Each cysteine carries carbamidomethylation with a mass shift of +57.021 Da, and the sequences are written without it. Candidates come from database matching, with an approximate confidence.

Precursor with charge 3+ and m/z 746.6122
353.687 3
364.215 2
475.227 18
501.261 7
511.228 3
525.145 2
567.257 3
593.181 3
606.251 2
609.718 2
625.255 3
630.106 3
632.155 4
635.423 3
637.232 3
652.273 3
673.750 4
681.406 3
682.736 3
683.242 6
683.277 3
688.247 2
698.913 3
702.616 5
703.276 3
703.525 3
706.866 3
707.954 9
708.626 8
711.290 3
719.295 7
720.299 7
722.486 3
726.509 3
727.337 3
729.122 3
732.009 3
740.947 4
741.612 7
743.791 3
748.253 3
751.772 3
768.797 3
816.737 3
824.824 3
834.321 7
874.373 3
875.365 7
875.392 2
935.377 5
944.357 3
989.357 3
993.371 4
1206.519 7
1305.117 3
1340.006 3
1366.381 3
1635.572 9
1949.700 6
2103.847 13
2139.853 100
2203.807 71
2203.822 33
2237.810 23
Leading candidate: RIACDEEFS[Phospho]DSEDEGEGGR
Reliability: 0.85
Alternatives: RIACDEEFSDS[Phospho]EDEGEGGR 0.05
Too few site-determining ions to place the modification firmly.
Modified residues: phosphorylation on S9
Chemical formula: C84H129N26O42PS
Monoisotopic mass: 2236.8216 Da
Mass error: -3.0 ppm
Explained intensity: 11%
Cleavages seen: 6 of 18
From protein: Histone deacetylase 2 (HDAC2, Q92769)
Protein positions: 414-432
Taxon: Homo sapiens
Observed mass: 2236.815 Da
Peak annotations, taking the likeliest candidate: y5 at 475.227 | y7 at 719.295 | y9 at 935.377 | y12++ at 682.736 | b4 at 501.261 | b7 at 874.373 | b8++ at 511.228 | b12-H3PO4++ at 711.290 | b13-H3PO4++ at 768.797 | precursor-NH3+++ at 740.947

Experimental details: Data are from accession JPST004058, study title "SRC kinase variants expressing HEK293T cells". Sample organism: Homo sapiens. Experimental condition: strain: HEK293T; material: cell lysate; extract: TiO2 phosphopeptide enrichment. Proteins were subjected to digestion with trypsin.